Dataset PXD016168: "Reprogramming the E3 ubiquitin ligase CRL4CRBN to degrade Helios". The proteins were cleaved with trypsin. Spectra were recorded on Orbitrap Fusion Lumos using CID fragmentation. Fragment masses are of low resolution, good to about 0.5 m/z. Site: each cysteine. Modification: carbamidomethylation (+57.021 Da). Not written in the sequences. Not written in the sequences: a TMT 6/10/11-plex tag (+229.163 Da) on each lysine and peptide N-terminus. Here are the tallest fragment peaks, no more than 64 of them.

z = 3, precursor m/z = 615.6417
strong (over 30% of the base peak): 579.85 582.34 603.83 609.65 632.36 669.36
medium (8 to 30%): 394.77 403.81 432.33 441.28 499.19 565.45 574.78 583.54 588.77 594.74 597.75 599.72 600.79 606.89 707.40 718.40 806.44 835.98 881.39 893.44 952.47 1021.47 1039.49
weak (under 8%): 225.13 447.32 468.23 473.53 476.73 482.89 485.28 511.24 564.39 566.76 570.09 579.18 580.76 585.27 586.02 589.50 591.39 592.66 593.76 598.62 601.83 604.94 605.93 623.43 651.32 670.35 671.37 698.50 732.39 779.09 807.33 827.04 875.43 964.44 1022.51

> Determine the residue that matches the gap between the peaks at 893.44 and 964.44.
It works out to 71.00, which fits alanine (A) (residue mass 71.04).

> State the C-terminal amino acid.
R, arginine.

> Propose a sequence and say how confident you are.
SDATNYASHSPPVNR
Assignment confidence: very strong

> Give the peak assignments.
y(7)-H2O 2+ = 394.77 | y(7) 2+ = 403.81 | b(6) 2+ = 441.28 | y(8) 2+ = 447.32 | b(7) 2+ = 476.73 | y(9) 2+ = 482.89 | b(8)-H2O 2+ = 511.24 | b(9)-H2O 2+ = 579.85 | y(5) = 582.34 | y(5) isotope = 583.54 | b(9) 2+ = 588.77 | parent-H2O 3+ = 609.65 | b(10) 2+ = 632.36 | y(6)-H2O = 651.32 | y(6) = 669.36 | y(6) isotope = 670.35 | y(13) 2+ = 707.40 | b(5) = 718.40 | b(13) 2+ = 779.09 | y(7) = 806.44 | y(7) isotope = 807.33 | b(14) 2+ = 835.98 | y(8)-H2O = 875.43 | b(6) = 881.39 | y(8) = 893.44 | b(7) = 952.47 | y(9) = 964.44 | b(8)-H2O = 1021.47 | b(8) = 1039.49

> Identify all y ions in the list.
y5, y6, y7, y8, y9 and y13.

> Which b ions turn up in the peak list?
b5, b6, b7, b8, b9, b10, b13 and b14.